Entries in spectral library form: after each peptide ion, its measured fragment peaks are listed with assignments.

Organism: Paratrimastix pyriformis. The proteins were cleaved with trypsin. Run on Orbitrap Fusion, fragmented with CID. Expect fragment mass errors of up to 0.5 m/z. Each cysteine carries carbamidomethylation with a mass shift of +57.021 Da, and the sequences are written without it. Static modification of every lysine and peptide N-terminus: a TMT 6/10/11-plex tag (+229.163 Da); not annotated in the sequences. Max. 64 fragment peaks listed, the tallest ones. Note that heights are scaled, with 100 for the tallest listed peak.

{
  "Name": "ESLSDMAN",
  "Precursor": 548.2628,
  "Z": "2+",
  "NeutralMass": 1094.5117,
  "mz_array": [204.2, 230.3, 248.3, 345.1, 358.8, 376.3, 446.7, 450.0, 457.1, 463.9, 471.2, 473.3, 474.2, 482.1, 488.7, 490.9, 492.3, 505.1, 516.2, 520.3, 525.9, 526.9, 527.9, 530.3, 531.6, 535.7, 536.9, 539.2, 540.5, 542.2, 559.2, 585.3, 586.4, 588.2, 590.2, 604.2, 605.3, 608.0, 612.4, 623.0, 646.3, 648.3, 655.1, 668.7, 669.5, 674.9, 678.7, 679.4, 733.7, 737.0, 742.9, 743.8, 744.7, 751.3, 761.4, 866.4, 892.4, 921.4, 926.6, 938.5, 939.5, 940.5, 941.6, 963.6],
  "intensity_array": [8.4, 6.4, 3.5, 15.7, 16.0, 3.0, 20.2, 2.3, 4.3, 3.0, 7.6, 12.2, 2.3, 100.0, 2.2, 11.3, 3.3, 2.5, 6.4, 7.0, 3.5, 3.2, 4.1, 4.5, 2.7, 4.2, 7.3, 21.4, 3.5, 11.2, 4.3, 9.8, 2.2, 2.2, 2.9, 3.4, 3.5, 3.9, 6.7, 2.3, 5.2, 7.3, 8.2, 5.2, 6.8, 3.5, 15.8, 6.2, 2.3, 2.4, 6.4, 4.3, 3.1, 8.6, 10.7, 5.7, 21.4, 2.8, 7.4, 2.5, 15.4, 11.4, 3.4, 67.8],
  "ann": ["y2", "", "", "", "", "", "", "", "", "", "", "", "", "", "", "", "", "", "", "", "", "", "", "", "", "", "", "precursor-H2O^2", "", "", "", "", "", "", "", "", "", "", "", "", "b4", "", "", "", "", "", "", "", "", "", "", "", "", "", "b5", "", "b6", "", "", "", "", "", "", "b7"]
}
Certainty: firm

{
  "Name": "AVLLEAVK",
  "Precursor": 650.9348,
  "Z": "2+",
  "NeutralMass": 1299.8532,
  "mz_array": [230.2, 273.2, 301.3, 372.3, 376.3, 400.2, 433.2, 434.3, 443.6, 475.3, 477.3, 478.5, 485.2, 489.8, 513.3, 527.2, 543.8, 546.3, 555.4, 556.5, 560.7, 599.5, 606.4, 607.1, 610.4, 618.7, 623.2, 625.4, 626.3, 629.2, 630.8, 637.9, 638.8, 641.9, 663.2, 664.5, 665.5, 675.3, 676.1, 690.1, 733.9, 736.7, 737.6, 745.2, 746.4, 755.3, 774.2, 775.0, 785.9, 788.3, 793.0, 826.4, 835.4, 836.4, 867.5, 868.5, 901.5, 925.6, 1000.6, 1071.7, 1142.8, 1143.8, 1145.7, 1146.8],
  "intensity_array": [34.2, 13.7, 36.1, 15.7, 82.6, 60.2, 18.3, 15.9, 18.4, 42.7, 18.3, 19.9, 15.4, 21.3, 73.2, 16.8, 37.9, 69.9, 14.2, 14.1, 17.0, 21.0, 15.2, 14.7, 28.2, 16.2, 20.4, 14.5, 62.3, 24.4, 14.1, 49.5, 50.9, 69.4, 16.2, 18.2, 16.3, 58.7, 18.6, 32.6, 14.8, 24.7, 31.6, 18.0, 14.0, 61.6, 13.1, 15.3, 15.3, 100.0, 13.1, 57.3, 16.1, 13.5, 17.6, 13.4, 66.2, 44.7, 24.9, 17.2, 14.5, 19.8, 39.9, 66.8],
  "ann": ["", "a1", "", "a2", "y1", "b2", "", "", "", "y2", "", "", "", "", "b3", "", "", "y3", "", "", "", "", "", "", "", "", "", "", "b4", "", "", "", "", "precursor-H2O^2", "", "", "", "y4", "y4+i", "", "", "", "", "", "", "b5", "", "", "", "y5", "", "b6", "", "", "", "", "y6", "b7", "y7", "", "", "", "", ""]
}
Certainty: firm

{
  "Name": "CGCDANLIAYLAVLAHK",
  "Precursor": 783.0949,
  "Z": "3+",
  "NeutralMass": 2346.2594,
  "mz_array": [257.1, 348.3, 376.2, 495.2, 510.7, 511.4, 512.4, 513.3, 514.3, 544.5, 548.3, 566.3, 567.2, 567.9, 571.0, 584.3, 585.4, 602.7, 625.3, 632.9, 659.4, 684.4, 690.1, 697.4, 698.6, 722.3, 740.7, 742.2, 747.0, 750.8, 752.5, 753.3, 756.0, 757.0, 762.0, 765.1, 765.8, 767.4, 771.5, 773.9, 796.3, 797.4, 813.4, 825.0, 825.8, 867.7, 875.8, 880.6, 882.3, 883.0, 907.3, 908.5, 918.2, 979.9, 980.6, 986.4, 1020.4, 1095.7, 1096.9, 1133.6, 1134.3, 1204.6, 1205.7, 1214.8],
  "intensity_array": [4.0, 3.9, 22.4, 4.3, 32.5, 3.7, 3.6, 51.6, 6.8, 7.3, 3.8, 4.8, 40.9, 5.2, 4.1, 41.4, 7.1, 100.0, 4.9, 3.7, 4.4, 57.2, 3.7, 31.3, 5.2, 7.1, 50.7, 5.3, 4.3, 4.7, 5.5, 6.5, 3.3, 3.9, 4.7, 8.0, 4.1, 13.1, 6.7, 6.1, 13.9, 6.0, 7.3, 4.2, 21.4, 27.7, 5.3, 5.5, 4.7, 5.0, 14.4, 3.4, 3.7, 5.1, 4.1, 7.3, 14.0, 3.9, 13.9, 9.4, 3.6, 13.0, 5.6, 5.8],
  "ann": ["y2^2", "", "y1", "", "b7^2", "", "", "y2", "y2+i", "", "", "y3-H2O", "b8^2", "", "", "y3", "y3+i", "b9^2", "", "", "", "b10^2", "", "y4", "y4+i", "b4", "b11^2", "", "", "", "", "", "", "", "", "", "", "b12-H2O^2", "", "", "y5", "y5+i", "y13^2", "", "b13^2", "y6", "", "", "", "", "b6", "b6+i", "", "", "", "", "b7", "", "", "b8", "", "b9", "b9+i", "y9"]
}
Certainty: firm